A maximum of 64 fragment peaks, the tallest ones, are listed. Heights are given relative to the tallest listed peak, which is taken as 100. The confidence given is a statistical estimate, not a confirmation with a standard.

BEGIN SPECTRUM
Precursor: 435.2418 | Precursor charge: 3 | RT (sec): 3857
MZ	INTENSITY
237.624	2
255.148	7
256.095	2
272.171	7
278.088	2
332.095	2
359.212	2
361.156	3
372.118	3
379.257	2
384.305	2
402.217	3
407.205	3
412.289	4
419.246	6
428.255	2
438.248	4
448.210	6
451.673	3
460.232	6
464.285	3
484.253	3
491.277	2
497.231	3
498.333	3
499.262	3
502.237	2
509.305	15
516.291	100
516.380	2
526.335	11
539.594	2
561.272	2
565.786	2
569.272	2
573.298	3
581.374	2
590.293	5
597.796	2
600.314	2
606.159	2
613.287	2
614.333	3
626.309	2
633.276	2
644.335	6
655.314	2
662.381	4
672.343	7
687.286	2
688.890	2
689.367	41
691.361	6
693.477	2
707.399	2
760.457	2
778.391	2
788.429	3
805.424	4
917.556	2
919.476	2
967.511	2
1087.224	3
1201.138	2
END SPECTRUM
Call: KLAVNM(diox)VPFPR (90%)
Mods: dioxidation on M6
Formula: C59H98N16O15S
Mass error: -6.3 ppm
Cleavages seen: 6 of 10
Measured neutral mass: 1302.704 Da
Order not shown by the fragments: K1-V4, P10-R11
Explained peaks: 255.148 -> y2-NH3, 272.171 -> y2, 402.217 -> y3-NH3, 412.289 -> b4, 419.246 -> y3, 499.262 -> y4-NH3, 509.305 -> b5-NH3, 516.291 -> y4, 526.335 -> b5, 672.343 -> b6-NH3, 689.367 -> b6, 778.391 -> y6, 788.429 -> b7

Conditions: Sample: Homo sapiens. Recorded for this sample: material: esophageal biopsy. The proteins had been digested by trypsin. The instrument in this experiment was timsTOF Pro 2.